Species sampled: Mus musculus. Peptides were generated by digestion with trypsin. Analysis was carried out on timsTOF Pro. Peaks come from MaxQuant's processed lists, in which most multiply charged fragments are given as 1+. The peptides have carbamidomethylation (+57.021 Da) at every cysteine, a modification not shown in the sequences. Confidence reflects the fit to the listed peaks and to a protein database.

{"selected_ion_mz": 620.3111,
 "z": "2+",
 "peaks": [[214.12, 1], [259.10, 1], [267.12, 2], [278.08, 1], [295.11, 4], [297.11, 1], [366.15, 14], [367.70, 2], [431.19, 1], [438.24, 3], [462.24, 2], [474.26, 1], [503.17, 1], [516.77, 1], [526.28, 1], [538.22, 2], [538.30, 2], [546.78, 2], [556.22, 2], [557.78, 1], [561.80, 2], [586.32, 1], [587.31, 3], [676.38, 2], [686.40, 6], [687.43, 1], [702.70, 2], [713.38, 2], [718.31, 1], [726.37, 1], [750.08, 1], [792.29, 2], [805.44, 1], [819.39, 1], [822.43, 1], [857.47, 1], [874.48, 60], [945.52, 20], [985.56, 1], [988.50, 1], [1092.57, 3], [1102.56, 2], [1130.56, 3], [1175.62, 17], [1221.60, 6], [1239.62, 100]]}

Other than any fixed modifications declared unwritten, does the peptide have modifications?
Yes, the peptide bears oxidation on M1 and hydroxyisobutyrylation on K6.

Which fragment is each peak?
{"462.24": "y3", "676.38": "y4", "874.48": "y6", "945.52": "y7", "1092.57": "y8", "295.11": "b2", "366.15": "b3", "267.12": "a2", "1239.62": "precursor"}

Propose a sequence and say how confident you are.
M(ox)FAPTK(hib)TWR
Estimated probability: 90%

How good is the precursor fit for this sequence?
Calculated m/z 620.3132 implies an error of -3.3 ppm.

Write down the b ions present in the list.
b2 and b3.

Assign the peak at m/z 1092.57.
The peak at m/z 1092.57 is y8: the last 8 residues (FAPTKTWR), charge 1+.